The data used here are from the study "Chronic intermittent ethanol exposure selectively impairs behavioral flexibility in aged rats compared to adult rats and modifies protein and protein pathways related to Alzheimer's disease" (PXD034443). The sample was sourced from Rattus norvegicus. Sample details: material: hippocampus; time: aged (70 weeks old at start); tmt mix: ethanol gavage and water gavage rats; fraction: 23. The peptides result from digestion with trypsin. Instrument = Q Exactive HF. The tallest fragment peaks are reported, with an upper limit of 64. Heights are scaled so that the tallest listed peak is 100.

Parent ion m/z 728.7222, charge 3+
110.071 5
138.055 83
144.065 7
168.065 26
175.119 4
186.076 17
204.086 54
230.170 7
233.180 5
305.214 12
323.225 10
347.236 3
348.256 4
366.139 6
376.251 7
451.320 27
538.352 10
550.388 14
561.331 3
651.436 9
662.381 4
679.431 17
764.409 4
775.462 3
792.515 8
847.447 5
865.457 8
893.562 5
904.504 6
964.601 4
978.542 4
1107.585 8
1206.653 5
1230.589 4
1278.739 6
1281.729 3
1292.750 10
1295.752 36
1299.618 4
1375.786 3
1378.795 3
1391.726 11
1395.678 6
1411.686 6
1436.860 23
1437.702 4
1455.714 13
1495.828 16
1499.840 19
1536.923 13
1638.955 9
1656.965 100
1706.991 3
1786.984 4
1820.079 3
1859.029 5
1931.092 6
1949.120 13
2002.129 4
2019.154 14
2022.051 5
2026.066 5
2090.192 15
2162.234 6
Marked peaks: none made
Proposed sequence: no reliable match
Measured neutral mass: 2183.145 Da